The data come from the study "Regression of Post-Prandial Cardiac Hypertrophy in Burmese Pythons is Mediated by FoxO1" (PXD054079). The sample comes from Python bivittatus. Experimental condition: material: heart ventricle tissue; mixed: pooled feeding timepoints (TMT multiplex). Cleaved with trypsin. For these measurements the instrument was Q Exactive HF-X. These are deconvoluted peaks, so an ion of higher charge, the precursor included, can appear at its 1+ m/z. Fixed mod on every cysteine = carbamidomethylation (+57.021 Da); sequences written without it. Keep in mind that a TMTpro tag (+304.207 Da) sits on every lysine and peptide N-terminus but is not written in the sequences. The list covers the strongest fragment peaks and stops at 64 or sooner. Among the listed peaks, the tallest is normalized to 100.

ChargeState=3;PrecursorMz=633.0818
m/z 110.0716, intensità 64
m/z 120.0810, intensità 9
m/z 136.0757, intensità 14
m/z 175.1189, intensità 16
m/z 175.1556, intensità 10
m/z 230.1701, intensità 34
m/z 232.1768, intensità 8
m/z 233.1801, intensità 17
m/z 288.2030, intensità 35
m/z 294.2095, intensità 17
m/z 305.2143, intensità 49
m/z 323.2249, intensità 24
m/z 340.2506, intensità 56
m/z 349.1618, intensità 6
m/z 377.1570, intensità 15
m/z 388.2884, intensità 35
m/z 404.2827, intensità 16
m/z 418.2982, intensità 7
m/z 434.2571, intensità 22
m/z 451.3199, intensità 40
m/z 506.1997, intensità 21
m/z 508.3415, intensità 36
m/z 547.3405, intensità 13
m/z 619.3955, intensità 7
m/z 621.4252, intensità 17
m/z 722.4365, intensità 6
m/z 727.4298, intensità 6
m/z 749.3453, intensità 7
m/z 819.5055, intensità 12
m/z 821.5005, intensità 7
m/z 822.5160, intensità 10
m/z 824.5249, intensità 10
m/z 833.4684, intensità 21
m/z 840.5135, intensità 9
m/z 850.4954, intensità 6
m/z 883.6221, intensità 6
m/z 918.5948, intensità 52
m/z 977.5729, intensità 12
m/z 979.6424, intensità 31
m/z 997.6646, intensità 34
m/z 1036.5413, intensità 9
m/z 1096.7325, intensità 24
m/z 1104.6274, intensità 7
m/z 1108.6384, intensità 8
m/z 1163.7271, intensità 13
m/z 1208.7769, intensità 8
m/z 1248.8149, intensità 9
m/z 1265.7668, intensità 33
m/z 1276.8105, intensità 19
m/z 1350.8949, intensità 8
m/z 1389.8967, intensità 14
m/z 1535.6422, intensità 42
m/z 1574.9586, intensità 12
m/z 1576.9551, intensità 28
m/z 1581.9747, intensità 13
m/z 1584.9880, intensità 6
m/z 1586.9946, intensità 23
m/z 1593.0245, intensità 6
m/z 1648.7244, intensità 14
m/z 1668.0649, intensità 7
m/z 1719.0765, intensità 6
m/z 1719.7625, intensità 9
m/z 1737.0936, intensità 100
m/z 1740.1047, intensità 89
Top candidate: EIKPSLIGK, very strong, 99%
Mods: only the fixed ones
Precursor error: +0.3 ppm
Share of listed intensity explained: 24%
Explained peaks:
mz,ion
305.21,intact tag
434.26,b1
451.32,y1
508.34,y2
547.34,b2
621.43,y3
918.59,y6
979.64,b3
1163.73,b5
1248.81,a6
1276.81,b6
1350.89,y7
1389.90,b7